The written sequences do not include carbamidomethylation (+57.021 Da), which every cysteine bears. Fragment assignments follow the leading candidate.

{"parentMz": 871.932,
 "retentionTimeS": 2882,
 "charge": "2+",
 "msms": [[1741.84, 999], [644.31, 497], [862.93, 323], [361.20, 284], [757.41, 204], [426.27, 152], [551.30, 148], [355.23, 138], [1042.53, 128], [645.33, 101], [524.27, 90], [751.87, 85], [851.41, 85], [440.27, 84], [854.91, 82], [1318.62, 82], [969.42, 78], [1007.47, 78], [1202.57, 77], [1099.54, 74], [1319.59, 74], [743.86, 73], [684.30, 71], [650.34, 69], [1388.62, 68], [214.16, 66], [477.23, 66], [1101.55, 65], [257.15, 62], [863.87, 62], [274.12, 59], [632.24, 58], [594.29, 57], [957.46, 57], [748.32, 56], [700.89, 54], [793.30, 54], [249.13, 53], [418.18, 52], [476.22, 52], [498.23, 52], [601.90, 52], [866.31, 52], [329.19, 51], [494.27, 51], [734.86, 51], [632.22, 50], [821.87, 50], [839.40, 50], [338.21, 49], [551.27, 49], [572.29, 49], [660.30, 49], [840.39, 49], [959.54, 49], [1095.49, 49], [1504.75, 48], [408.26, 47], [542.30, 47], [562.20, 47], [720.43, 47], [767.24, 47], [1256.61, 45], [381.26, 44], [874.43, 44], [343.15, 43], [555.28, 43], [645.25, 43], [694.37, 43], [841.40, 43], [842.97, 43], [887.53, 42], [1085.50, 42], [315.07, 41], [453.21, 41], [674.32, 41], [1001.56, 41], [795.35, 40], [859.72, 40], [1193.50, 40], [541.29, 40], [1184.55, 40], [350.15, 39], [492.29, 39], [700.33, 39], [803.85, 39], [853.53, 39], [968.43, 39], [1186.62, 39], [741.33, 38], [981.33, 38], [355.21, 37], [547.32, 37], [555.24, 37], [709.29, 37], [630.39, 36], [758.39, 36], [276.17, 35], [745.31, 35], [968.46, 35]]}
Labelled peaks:
y2 +WR: 361.20
y3 +D: 476.22
y5 +PA: 644.31
y6 +L: 757.41
y9 +GLD: 1042.53
y10 +C: 1202.57
y12 +AD: 1388.62
b3 +QLL: 355.23
b4 +A: 426.27
b5 +D: 541.29
b10: 1099.54
y10-H2O: 1184.55
b3-NH3: 338.21
b4-H2O: 408.26
b5-NH3: 524.27
b6-NH3: 684.30
b7-NH3: 741.33
b9-H2O: 968.46
b9-NH3: 969.42
a2: 214.16
prec-H2O^2: 862.93
Call: QLLADCGLDLPADWR
Confidence: high, 99%
PTMs: only the fixed ones
Molecular formula: C76H119N21O24S
Theoretical neutral mass: 1741.8458 Da
Share of listed intensity explained: 33%
Bond coverage: 8 of 14
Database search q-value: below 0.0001

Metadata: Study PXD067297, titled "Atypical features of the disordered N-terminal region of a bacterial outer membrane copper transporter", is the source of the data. Species sampled: Caulobacter vibrioides NA1000. Experimental condition: strain: NA1000; medium: PYE. Protein digestion was performed with trypsin. Data were collected on timsTOF Pro.